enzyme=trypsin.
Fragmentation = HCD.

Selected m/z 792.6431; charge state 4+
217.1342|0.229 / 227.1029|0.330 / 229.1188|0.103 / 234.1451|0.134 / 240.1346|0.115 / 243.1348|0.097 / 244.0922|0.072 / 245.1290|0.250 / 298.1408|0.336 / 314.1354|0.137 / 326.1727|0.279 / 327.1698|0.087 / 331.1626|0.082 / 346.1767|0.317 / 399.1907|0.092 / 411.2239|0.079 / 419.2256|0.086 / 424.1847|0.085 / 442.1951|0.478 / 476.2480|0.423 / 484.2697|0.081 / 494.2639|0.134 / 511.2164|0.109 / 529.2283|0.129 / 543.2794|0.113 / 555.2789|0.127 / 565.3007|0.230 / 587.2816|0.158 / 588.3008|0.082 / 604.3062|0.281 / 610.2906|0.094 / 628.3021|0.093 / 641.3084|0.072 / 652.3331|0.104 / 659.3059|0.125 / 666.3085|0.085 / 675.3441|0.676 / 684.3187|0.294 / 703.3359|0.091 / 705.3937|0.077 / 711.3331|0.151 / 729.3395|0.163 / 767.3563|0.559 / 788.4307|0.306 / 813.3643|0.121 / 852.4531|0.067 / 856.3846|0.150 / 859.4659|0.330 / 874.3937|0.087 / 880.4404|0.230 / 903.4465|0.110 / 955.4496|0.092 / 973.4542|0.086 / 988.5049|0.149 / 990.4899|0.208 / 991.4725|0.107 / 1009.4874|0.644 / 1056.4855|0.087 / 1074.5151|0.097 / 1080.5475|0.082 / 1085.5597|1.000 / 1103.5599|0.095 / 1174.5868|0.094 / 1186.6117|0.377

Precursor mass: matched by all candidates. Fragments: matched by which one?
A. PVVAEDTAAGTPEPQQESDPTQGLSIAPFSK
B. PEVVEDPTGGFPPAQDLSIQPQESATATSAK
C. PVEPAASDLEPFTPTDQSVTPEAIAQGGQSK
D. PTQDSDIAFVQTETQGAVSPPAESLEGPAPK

The answer is C. For the b and y ions, the match counts are 1 for A, 2 for B, 18 for C and 4 for D.

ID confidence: 0.99
Peak identities: 217.1342 -> internal-PF-CO; 227.1029 -> internal-EP; 229.1188 -> internal-VE; 234.1451 -> y2; 240.1346 -> internal-PAA; 243.1348 -> internal-LE; 244.0922 -> internal-DQ; 245.1290 -> internal-PF; 298.1408 -> internal-EPA; 314.1354 -> internal-PTD; 326.1727 -> b3; 327.1698 -> internal-PAAS; 346.1767 -> internal-PFT; 399.1907 -> internal-TPEA; 411.2239 -> internal-PEAI; 419.2256 -> y4; 442.1951 -> internal-PTDQ; 476.2480 -> y5; 494.2639 -> b5; 529.2283 -> internal-PTDQS; 543.2794 -> y11++; 555.2789 -> internal-PAASDL; 565.3007 -> b6; 587.2816 -> y6-NH3; 604.3062 -> y6; 652.3331 -> b7; 659.3059 -> internal-PFTPTD; 675.3441 -> y7; 767.3563 -> b8; 788.4307 -> y8; 852.4531 -> a9; 859.4659 -> y9; 880.4404 -> b9; 988.5049 -> y10; 991.4725 -> b10-H2O; 1009.4874 -> b10; 1085.5597 -> y11; 1186.6117 -> y12